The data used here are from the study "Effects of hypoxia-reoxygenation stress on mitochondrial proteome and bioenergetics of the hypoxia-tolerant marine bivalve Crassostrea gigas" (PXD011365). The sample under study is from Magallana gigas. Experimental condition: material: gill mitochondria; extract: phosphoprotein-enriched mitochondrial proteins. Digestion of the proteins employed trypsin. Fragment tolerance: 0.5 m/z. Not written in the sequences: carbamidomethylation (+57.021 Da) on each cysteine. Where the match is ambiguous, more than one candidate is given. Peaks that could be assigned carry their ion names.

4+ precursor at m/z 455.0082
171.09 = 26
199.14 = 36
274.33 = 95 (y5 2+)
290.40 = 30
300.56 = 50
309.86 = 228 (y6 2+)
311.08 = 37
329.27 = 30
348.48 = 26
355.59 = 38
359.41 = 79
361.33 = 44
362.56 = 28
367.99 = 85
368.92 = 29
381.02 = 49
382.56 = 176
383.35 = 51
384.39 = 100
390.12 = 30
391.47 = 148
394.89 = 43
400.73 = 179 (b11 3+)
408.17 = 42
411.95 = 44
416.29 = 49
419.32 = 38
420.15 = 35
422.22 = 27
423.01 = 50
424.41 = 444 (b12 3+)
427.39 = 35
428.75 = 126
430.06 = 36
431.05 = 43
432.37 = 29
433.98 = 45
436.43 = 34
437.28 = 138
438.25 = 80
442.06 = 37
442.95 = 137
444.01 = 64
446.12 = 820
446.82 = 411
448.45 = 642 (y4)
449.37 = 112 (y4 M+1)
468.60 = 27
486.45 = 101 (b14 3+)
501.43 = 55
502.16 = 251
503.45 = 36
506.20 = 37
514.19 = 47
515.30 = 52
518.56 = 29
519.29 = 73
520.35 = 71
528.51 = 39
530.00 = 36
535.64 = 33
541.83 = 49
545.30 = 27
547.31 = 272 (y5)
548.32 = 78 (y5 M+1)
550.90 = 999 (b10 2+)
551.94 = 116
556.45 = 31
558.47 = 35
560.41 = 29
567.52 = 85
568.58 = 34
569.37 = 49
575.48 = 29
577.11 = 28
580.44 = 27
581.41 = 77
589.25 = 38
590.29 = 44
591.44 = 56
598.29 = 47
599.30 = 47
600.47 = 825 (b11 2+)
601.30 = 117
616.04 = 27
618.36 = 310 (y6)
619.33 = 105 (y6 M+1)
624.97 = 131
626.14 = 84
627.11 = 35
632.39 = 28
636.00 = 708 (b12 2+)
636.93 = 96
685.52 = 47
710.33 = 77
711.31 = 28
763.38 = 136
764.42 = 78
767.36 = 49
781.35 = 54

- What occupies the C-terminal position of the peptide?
  K, lysine.

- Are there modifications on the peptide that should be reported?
  The answer is no.

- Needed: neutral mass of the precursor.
  1816.004 Da, i.e. (m/z − 1.00728) × 4.

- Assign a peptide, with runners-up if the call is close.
  #1 CVIHLHTPAAVAVSTLK (near certain, 99%)

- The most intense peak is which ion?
  The m/z 550.90 peak is b10 2+, meaning the first 10 residues (CVIHLHTPAA), charge 2+.